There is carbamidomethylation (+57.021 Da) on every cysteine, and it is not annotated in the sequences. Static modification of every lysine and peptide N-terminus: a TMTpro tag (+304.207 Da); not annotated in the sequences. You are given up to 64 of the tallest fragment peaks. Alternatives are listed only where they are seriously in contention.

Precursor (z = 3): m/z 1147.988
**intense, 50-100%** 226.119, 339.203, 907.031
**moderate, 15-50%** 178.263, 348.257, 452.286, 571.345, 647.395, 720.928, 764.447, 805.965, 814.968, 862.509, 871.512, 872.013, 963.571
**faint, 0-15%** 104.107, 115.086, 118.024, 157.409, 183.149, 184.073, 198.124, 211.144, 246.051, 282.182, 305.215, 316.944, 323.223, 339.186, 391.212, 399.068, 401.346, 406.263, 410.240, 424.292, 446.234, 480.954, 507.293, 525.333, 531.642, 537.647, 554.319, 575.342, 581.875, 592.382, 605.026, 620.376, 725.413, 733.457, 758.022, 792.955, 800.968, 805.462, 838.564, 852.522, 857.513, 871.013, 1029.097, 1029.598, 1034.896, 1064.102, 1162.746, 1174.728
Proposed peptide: TKPNLMFSTLAIMSTMTLPLAPQLIT
Conf.: almost certain, 99%
Modifications: only the fixed ones
Calculated mass: 3440.9346 Da
Matched intensity: 70%
Cleavages seen: 14 of 25
Neutral mass: 3440.942 Da
Order taken from the database: P3-N4, S14-L18, P19-A21, P22-T26
Peak identities: 571.345 y5, 852.522 y8 +PLA, 406.263 b1 +T, 838.564 b2 +K, 525.333 b4++ +PN, 1162.746 b5 +L, 581.875 b5++, 647.395 b6++ +M, 720.928 b7++ +F, 764.447 b8++ +S, 814.968 b9++ +T, 871.512 b10++ +L, 907.031 b11++ +A, 963.571 b12++ +I, 1029.097 b13++ +M, 554.319 y5-NH3, 805.965 b9-H2O++, 862.509 b10-H2O++, 1064.102 b14-NH3++, 183.149 internal-LP-CO, 198.124 internal-PQ-CO, 211.144 internal-LP, 226.119 internal-PQ, 282.182 internal-PLA, 339.203 internal-PQL, 410.240 internal-LAPQ, 452.286 internal-PQLI, 507.293 internal-PLAPQ, 620.376 internal-PLAPQL, 305.215 intact tag, 872.013 b10++ M+1, 1029.598 b13++ M+1

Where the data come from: Source organism: Mus musculus. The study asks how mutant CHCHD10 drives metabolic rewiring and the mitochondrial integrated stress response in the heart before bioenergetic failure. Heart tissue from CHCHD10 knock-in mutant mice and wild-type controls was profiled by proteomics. The sample: material: heart. The enzyme used for digestion was trypsin. Recorded with HCD fragmentation (instrument: Orbitrap Fusion Lumos).